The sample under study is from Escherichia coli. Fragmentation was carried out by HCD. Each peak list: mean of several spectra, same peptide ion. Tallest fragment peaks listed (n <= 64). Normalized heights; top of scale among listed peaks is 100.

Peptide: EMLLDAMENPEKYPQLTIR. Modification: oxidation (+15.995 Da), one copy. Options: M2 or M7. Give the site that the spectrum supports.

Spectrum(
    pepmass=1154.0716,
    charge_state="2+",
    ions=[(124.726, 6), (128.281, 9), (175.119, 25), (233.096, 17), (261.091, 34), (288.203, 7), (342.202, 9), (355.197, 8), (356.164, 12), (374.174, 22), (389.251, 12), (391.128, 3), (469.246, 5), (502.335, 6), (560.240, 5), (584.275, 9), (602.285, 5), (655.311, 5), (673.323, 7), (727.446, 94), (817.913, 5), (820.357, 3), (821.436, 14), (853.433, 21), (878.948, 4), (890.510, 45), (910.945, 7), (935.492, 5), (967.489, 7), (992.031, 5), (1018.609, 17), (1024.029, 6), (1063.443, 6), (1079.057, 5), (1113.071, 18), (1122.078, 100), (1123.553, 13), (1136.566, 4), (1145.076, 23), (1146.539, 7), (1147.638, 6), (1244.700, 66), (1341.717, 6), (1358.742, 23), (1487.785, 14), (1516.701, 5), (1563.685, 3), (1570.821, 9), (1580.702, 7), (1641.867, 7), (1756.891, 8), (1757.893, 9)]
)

M7 fits b2 at 261.091, b3 at 374.174 and y14²⁺ at 853.433; the alternative, M2, fails to. The location is M7: EMLLDAM(+15.99)ENPEKYPQLTIR.

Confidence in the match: 0.99
Fragment ions: [(175.119, "y1"), (233.096, "a2"), (261.091, "b2"), (288.203, "y2"), (342.202, "int(LLD)"), (355.197, "int(PEK)"), (356.164, "b3-H2O"), (374.174, "b3"), (389.251, "y3"), (391.128, "int(M(+15.99)EN)"), (469.246, "b4-H2O"), (502.335, "y4"), (584.275, "b5-H2O"), (602.285, "b5"), (655.311, "b6-H2O"), (673.323, "b6"), (727.446, "y6"), (817.913, "y13²⁺"), (820.357, "b7"), (821.436, "y14-CH4SO²⁺"), (853.433, "y14²⁺"), (878.948, "y15-CH4SO²⁺"), (890.510, "y7"), (910.945, "y15²⁺"), (935.492, "y16-CH4SO²⁺"), (967.489, "y16²⁺"), (992.031, "y17-CH4SO²⁺"), (1018.609, "y8"), (1024.029, "y17²⁺"), (1063.443, "b9"), (1122.078, "parent-CH4SO²⁺"), (1145.076, "parent-H2O²⁺"), (1147.638, "y9"), (1244.700, "y10"), (1341.717, "y11-NH3"), (1358.742, "y11"), (1487.785, "y12"), (1516.701, "b13-CH4SO"), (1570.821, "y13-CH4SO"), (1580.702, "b13"), (1641.867, "y14-CH4SO"), (1756.891, "y15-CH4SO"), (1757.893, "y15-CH4SO isotope")]